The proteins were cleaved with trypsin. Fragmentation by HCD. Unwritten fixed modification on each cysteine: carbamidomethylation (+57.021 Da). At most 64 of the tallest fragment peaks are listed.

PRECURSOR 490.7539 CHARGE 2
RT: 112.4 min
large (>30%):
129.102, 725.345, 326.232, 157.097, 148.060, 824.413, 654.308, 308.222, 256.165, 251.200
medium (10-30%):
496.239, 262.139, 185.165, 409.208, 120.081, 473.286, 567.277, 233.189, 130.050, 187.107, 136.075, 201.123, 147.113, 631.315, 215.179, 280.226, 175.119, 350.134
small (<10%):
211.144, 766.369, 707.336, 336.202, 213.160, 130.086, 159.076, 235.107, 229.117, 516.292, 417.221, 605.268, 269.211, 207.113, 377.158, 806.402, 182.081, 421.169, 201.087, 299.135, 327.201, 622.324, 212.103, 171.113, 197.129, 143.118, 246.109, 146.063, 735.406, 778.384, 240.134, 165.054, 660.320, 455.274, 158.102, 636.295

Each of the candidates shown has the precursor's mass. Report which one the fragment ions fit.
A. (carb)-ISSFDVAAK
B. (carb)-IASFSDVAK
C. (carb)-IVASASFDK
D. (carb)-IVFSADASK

Candidate C. Ion types: b and y; matched: 3 for A, 3 for B, 11 for C and 5 for D.

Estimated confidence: confident, 99%
Ions assigned: imm F 120.081, a1 129.102, y1-NH3 130.086, int. VA-CO 143.118, y1 147.113, b1 157.097, b1 13C 158.102, int. AS 159.076, int. VA 171.113, int. SF-CO 207.113, int. SF 235.107, int. SAS 246.109, b2 256.165, y2 262.139, b3 327.201, int. SFD 350.134, y3 409.208, int. ASFD 421.169, y4 496.239, y5 567.277, y6-H2O 636.295, y6 654.308, y7-H2O 707.336, y7 725.345, y8-H2O 806.402, y8 824.413